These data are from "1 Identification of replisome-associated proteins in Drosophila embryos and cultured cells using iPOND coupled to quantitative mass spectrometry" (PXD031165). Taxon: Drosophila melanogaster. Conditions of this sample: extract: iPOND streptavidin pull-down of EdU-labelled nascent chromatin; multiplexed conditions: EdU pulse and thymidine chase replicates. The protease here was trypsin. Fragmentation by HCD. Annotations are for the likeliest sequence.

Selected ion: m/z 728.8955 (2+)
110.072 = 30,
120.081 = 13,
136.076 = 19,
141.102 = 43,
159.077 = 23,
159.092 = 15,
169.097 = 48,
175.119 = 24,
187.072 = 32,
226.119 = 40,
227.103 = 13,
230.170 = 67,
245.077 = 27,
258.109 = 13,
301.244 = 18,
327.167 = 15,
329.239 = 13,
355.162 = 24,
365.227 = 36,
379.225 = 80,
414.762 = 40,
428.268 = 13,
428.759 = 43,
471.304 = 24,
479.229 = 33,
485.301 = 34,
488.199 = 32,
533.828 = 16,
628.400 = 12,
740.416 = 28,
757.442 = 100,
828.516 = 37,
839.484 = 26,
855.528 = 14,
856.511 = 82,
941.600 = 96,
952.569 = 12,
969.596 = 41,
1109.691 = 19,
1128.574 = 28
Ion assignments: y5 at 488.199 | b3 +[TMT6plex]-RLE at 628.400 | b4 +E at 757.442 | b5 +V at 856.511 | b5^2 at 428.759 | b6 +I at 969.596 | b6^2 at 485.301 | b7^2 +P at 533.828 | y2-18 at 245.077 | b4-17 at 740.416 | b5-17 at 839.484 | b6-17 at 952.569 | a5 at 828.516 | a6 at 941.600 | int. PAG at 226.119 | int. AGE at 258.109 | int. PAGE at 355.162 | tag ion at 230.170
Peptide call: [TMT6plex]-RLEEVIPAGED
Conf.: near certain, 99%
Bond coverage: 5 of 10 | Species: Drosophila melanogaster | Order not fixed by the main ion series: R1-E3, A8-D11